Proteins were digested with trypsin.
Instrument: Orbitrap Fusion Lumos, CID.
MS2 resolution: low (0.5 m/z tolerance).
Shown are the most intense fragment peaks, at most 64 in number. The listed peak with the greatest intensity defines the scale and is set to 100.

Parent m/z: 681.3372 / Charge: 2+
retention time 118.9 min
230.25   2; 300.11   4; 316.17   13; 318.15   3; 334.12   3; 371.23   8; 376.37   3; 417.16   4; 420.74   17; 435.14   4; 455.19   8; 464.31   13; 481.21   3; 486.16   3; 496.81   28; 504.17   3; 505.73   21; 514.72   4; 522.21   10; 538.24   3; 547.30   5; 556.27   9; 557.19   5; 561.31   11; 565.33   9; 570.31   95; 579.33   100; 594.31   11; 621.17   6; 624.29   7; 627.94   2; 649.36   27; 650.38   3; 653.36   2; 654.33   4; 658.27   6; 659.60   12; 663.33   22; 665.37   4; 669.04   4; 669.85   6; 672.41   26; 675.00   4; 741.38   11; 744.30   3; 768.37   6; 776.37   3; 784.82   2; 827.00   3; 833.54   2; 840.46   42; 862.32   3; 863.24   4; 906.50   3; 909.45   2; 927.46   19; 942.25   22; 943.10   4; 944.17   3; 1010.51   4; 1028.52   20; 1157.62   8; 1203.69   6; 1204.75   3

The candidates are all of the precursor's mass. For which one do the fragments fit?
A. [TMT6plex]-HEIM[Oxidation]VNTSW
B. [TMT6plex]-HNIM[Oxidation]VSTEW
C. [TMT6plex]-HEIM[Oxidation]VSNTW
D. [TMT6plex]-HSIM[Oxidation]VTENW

The answer is B. The number of matched b and y ions is 2 for A, 17 for B, 3 for C and 3 for D.

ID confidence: firm
Peak assignments:
y2-H2O: 316.17
y2: 334.12
b4(2+): 371.23
y3-H2O: 417.16
b5(2+): 420.74
y3: 435.14
b2-NH3 or b6(2+): 464.31
b2: 481.21
y4-H2O: 504.17
y4: 522.21
b8-H2O(2+): 570.31
b8(2+): 579.33
b3: 594.31
parent-H2O(2+): 672.41
b4: 741.38
y6: 768.37
b5: 840.46
b6-H2O: 909.45
b6: 927.46
b7-H2O: 1010.51
b7: 1028.52
b8: 1157.62